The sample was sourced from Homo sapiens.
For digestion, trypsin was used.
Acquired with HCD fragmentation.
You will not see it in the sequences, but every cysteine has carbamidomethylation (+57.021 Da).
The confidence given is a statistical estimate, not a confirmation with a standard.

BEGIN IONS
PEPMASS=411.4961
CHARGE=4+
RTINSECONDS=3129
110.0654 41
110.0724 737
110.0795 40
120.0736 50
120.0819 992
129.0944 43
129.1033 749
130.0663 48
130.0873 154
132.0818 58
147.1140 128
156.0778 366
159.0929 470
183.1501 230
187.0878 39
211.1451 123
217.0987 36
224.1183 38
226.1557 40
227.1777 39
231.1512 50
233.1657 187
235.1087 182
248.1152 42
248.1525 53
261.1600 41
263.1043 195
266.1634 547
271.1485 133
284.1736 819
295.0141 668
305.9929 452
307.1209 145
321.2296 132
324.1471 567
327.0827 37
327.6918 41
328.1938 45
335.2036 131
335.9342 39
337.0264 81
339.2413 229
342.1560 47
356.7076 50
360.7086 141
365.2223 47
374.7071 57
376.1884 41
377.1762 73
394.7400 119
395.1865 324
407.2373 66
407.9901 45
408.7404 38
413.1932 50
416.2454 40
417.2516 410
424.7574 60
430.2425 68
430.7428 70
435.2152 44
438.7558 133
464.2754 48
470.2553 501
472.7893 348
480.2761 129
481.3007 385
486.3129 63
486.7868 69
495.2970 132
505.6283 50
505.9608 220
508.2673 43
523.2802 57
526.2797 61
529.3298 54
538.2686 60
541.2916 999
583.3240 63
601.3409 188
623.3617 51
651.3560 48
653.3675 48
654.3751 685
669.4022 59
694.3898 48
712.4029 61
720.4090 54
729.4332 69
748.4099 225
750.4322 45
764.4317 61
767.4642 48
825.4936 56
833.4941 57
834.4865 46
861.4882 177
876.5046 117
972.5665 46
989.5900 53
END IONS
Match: KPLKFDFLLAWHK - 0.99
Calculated monoisotopic mass: 1641.9395 Da; Backbone bonds with an ion: 10 of 12; Source protein: Ribonuclease P protein subunit p40 (RPP40, O75818); Position in protein: 173-185; Species: Homo sapiens; Measured neutral mass: 1641.955 Da; Order not shown by the fragments: K4-D6
Matched peaks:
immonium H: 110.0724
immonium F: 120.0819
y1-H2O+: 129.1033
y1-NH3+: 130.0873
y1+: 147.1140
immonium W: 159.0929
internal PL-CO: 183.1501
internal PL: 211.1451
b2+: 226.1557
internal LL: 227.1777
internal FL-CO: 233.1657
internal FD-CO: 235.1087
internal FL: 261.1600
internal FD: 263.1043
y2-H2O+: 266.1634
y4++: 271.1485
y2+: 284.1736
b3-H2O+: 321.2296
internal WH: 324.1471
y5++: 327.6918
b3+: 339.2413
b6-NH3++: 356.7076
b6++: 365.2223
internal DFL: 376.1884
internal AWH: 395.1865
precursor-NH3++++: 407.2373
b7-NH3++: 430.2425
b7-NH3++ 13C: 430.7428
b7++: 438.7558
y3+: 470.2553
internal PLKF: 486.3129
b8-NH3++: 486.7868
b8++: 495.2970
y12+++: 505.6283
internal LAWH: 508.2673
y4-H2O+: 523.2802
internal KFDF: 538.2686
y4+: 541.2916
internal PLKFD: 601.3409
y5+: 654.3751
b6-NH3+: 712.4029
b6+: 729.4332
internal PLKFDF: 748.4099
y6-NH3+: 750.4322
y6+: 767.4642
b7+: 876.5046
b8-NH3+: 972.5665
b8+: 989.5900